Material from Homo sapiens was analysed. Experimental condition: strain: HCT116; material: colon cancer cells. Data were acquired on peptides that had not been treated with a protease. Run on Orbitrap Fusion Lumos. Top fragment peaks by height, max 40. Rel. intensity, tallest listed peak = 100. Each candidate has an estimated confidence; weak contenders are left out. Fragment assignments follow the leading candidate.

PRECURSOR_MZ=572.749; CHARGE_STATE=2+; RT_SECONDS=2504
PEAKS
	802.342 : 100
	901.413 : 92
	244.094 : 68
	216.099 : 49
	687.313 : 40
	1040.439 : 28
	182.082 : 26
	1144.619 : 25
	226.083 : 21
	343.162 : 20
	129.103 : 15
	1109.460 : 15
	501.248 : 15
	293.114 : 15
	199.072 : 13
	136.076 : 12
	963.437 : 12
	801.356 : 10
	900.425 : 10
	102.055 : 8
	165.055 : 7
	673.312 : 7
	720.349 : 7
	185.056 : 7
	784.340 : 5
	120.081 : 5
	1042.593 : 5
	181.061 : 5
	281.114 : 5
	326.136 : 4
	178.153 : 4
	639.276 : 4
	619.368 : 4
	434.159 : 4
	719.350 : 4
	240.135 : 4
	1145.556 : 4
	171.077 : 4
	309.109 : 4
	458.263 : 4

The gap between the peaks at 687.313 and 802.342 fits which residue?
The spacing comes out at 115.029. That corresponds to aspartate (D), residue mass 115.027.

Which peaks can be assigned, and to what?
  102.055 Imm-E
  136.076 Imm-Y
  182.082 y1
  216.099 a2
  226.083 b2-H2O
  244.094 b2
  293.114 internal-EY
  326.136 b3-NH3
  343.162 b3
  501.248 y3
  687.313 y5
  802.342 y6
  901.413 y7

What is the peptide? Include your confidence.
NEVDGEYRY
Confidence in the match: almost certain, 99%
Runners-up: none in contention

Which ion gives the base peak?
It is y6 at m/z 802.342: the last 6 residues (DGEYRY), charge 1+.